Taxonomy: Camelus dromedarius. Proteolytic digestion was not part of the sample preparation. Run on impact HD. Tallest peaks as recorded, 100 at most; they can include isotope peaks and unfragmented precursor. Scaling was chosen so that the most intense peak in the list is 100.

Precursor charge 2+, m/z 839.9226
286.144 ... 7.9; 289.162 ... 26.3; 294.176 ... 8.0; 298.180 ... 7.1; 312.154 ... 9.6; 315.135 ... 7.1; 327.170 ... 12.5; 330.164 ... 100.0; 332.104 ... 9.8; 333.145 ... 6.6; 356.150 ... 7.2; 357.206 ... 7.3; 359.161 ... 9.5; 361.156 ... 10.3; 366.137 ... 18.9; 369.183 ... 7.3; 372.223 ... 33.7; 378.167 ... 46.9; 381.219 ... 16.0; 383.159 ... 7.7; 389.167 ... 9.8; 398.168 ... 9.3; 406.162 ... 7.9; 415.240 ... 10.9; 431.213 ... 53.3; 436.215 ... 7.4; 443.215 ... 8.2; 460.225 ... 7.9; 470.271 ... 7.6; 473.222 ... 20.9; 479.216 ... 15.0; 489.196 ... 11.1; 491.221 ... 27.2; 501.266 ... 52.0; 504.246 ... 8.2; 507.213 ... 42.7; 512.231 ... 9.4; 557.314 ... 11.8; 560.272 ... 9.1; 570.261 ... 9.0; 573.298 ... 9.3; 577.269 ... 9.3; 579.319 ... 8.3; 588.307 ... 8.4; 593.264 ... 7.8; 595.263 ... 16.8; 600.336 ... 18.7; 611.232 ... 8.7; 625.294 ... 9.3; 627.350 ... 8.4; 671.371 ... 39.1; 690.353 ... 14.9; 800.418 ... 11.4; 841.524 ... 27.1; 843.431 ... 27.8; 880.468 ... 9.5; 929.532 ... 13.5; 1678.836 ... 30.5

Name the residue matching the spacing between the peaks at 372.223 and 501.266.
The gap equals 129.043 and corresponds to glutamate (E), which has a residue mass of 129.043.

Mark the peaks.
y3 372.223; y4 501.266; y5 600.336; y6 671.371; y7 800.418; b3 378.167; b4 507.213; b4-H2O 489.196; b7-H2O++ 431.213; a4 479.216; precursor 1678.836; internal-FEE 406.162

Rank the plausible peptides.
TFEEPKFEAVEKPQ
Match probability: 99%